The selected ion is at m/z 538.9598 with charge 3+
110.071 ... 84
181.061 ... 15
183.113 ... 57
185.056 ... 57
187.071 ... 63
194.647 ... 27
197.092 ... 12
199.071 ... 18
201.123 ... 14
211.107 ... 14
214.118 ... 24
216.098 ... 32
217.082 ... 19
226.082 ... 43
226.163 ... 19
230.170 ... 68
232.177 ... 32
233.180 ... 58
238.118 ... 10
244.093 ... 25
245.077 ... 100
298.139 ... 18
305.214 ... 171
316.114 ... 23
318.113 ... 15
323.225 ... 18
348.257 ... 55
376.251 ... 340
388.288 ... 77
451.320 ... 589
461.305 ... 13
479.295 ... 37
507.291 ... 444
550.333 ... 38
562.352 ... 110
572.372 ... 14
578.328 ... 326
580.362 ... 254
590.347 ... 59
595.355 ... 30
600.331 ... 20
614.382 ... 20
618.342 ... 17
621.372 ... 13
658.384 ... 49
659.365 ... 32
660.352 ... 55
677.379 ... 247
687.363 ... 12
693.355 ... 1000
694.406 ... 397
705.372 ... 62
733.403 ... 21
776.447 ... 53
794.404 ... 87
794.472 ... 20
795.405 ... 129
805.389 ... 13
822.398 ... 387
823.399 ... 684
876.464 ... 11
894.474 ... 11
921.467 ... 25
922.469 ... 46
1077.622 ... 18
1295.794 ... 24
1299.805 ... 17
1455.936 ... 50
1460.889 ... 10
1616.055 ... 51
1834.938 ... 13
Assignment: [TMTpro]-AMADEVNEK[TMTpro] (firm)
Calculated mass: 1613.8580 Da
Bond coverage: 8 of 8
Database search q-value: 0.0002
Precursor neutral mass: 1613.858 Da
Fragment annotation:
451.320 → y_1
226.163 → y_1^2
580.362 → y_2
694.406 → y_3
376.251 → b_1
507.291 → b_2
578.328 → b_3
693.355 → b_4
822.398 → b_5
921.467 → b_6
562.352 → y_2-H2O
677.379 → y_3-NH3
776.447 → y_4-NH3
348.257 → a_1
479.295 → a_2
550.333 → a_3
794.404 → a_5
187.071 → AD internal
214.118 → VN internal
216.098 → NE-CO internal
217.082 → DE-CO internal
226.082 → NE-H2O internal
244.093 → NE internal
245.077 → DE internal
316.114 → ADE internal
318.113 → MAD internal
305.214 → cleaved tag

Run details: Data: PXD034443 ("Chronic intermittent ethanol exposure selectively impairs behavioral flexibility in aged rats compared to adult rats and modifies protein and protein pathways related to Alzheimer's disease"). Source species: Rattus norvegicus. Recorded for this sample: material: hippocampus; time: aged (70 weeks old at start); tmt mix: ethanol gavage and water gavage rats; fraction: 16. Cleaved with trypsin. The instrument used was Q Exactive HF.